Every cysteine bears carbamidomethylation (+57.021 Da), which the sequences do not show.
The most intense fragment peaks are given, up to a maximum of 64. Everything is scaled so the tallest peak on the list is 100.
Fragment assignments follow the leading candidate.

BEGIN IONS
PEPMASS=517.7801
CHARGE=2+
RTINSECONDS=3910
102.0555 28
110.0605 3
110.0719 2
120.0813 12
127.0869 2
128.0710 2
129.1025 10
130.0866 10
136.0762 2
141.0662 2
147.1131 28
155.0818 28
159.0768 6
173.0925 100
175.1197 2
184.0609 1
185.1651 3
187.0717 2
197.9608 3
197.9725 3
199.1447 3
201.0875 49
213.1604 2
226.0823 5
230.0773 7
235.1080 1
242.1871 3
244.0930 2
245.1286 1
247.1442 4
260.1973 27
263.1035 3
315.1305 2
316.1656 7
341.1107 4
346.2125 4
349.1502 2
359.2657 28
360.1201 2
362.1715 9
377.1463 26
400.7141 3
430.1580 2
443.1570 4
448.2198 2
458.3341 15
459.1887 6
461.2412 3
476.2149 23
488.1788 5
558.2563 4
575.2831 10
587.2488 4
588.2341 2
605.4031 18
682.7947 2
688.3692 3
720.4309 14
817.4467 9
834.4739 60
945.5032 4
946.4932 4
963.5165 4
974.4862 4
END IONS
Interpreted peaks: 102.0555 [immonium E]; 120.0813 [immonium F]; 129.1025 [y1-H2O]; 130.0866 [y1-NH3]; 147.1131 [y1]; 173.0925 [a2]; 185.1651 [int VL-CO]; 199.1447 [int VV]; 201.0875 [b2]; 213.1604 [int VL]; 226.0823 [int EN-H2O]; 230.0773 [int ND]; 235.1080 [int DF-CO]; 242.1871 [y2-H2O]; 244.0930 [int EN]; 247.1442 [int FV]; 260.1973 [y2]; 263.1035 [int DF]; 315.1305 [b3]; 346.2125 [int FVV]; 359.2657 [y3]; 362.1715 [int DFV]; 377.1463 [int NDF]; 430.1580 [b4]; 458.3341 [y4]; 461.2412 [int DFVV]; 476.2149 [int NDFV]; 605.4031 [y5]; 720.4309 [y6]; 817.4467 [y7-NH3]; 834.4739 [y7]; 945.5032 [y8-H2O]; 946.4932 [y8-NH3]; 963.5165 [y8]
Best hit: AENDFVVLK
Confidence in the match: 0.99
Mods: none; Intensity explained: 80%; Stretches of unproven order: none

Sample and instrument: Organism(s): Homo sapiens. Sample details: material: saliva; clinical group: healthy; fraction: 1. Ion dissociation was performed by HCD.